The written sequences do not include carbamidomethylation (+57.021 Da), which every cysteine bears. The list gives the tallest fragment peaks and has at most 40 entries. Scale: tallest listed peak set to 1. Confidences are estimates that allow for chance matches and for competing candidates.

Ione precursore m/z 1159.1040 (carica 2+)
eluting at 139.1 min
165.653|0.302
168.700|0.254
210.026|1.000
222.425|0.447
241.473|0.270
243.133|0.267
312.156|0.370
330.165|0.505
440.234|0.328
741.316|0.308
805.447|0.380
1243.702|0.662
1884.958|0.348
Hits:
#1 LESLSSGGDIDPELVAAFNAALK (confidence 60%)
Fragment annotation: 243.133 b2 | 312.156 b3-H2O | 330.165 b3 | 805.447 y8 | 1243.702 y12

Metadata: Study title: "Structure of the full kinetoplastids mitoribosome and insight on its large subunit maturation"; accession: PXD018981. Organisms in this study: Leishmania tarentolae and Trypanosoma cruzi cruzi. Cryo-EM study of mitoribosomes purified from the kinetoplastid parasites Leishmania tarentolae and Trypanosoma cruzi. Proteomics of the purified mitoribosome samples identifies their protein composition. The two species are analysed separately, without a treatment comparison. The digesting enzyme was trypsin. The experiment used Q Exactive as its mass spectrometer.